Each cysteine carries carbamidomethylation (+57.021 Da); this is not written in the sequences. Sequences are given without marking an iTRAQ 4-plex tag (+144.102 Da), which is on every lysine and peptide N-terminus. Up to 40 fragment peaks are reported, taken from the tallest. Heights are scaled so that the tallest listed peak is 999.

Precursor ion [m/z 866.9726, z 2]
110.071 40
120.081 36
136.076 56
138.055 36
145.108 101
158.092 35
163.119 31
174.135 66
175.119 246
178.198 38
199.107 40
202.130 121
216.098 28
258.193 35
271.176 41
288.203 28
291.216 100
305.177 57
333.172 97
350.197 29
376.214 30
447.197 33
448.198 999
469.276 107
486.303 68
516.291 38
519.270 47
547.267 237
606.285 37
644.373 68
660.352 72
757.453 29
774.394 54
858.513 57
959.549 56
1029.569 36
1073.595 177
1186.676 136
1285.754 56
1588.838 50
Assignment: GMDVINTTLGTPTIR
Assignment confidence: high
Other contenders: none
Molecular formula: C71[13C]3H129N20[15N]O24S
Calculated mass: 1731.9311 Da
Precursor mass error: -0.3 ppm
Backbone bonds with an ion: 12 of 14
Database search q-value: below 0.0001
Protein match: EF-hand domain-containing family member B (Efhb, Q8CDU5)
Protein positions: 398-412
Observed mass: 1731.931 Da
Order not fixed by the main ion series: G10-T11, P12-T13
Peaks accounted for: 145.108: whole tag, 158.092: y1-NH3, 174.135: a1, 175.119: y1, 199.107: internal TP, 202.130: b1, 216.098: internal NT, 271.176: y2-NH3, 288.203: y2, 305.177: a2, 333.172: b2, 448.198: b3, 469.276: y4-NH3, 486.303: y4, 519.270: a4, 547.267: b4, 644.373: y6, 660.352: b5, 757.453: y7, 774.394: b6, 858.513: y8, 959.549: y9, 1073.595: y10, 1186.676: y11, 1285.754: y12

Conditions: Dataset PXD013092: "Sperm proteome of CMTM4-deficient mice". Sampled organism(s): Mus musculus. Recorded for this sample: material: sperm; itraq mix: Cmtm4 knockout and wild type. For digestion, trypsin was used. Analysis was carried out on Q Exactive.